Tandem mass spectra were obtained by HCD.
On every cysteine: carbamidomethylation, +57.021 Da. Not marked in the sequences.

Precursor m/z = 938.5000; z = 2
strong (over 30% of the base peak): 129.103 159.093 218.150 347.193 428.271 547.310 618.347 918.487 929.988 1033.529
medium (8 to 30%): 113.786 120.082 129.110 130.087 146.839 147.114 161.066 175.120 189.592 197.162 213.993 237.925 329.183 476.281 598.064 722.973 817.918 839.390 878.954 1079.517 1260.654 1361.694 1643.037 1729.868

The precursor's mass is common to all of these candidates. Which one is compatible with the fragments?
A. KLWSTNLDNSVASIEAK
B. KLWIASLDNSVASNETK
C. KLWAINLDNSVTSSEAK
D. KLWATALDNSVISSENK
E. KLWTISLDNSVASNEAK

Answer: A, KLWSTNLDNSVASIEAK. b and y ions matched in the spectrum: 12 for A, 4 for B, 6 for C, 4 for D and 6 for E.

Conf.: very high
Matched peaks: 129.103 y(1)-H2O, 1033.529 y(10), 547.310 y(5), 218.150 y(2), 918.487 y(9), 428.271 b(3), 929.988 parent-NH3(2+), 159.093 imm(W), 347.193 y(3), 618.347 y(6), 329.183 y(3)-H2O, 1260.654 y(12), 1729.868 b(16), 147.114 y(1), 817.918 y(15)(2+), 1361.694 y(13), 130.087 y(1)-NH3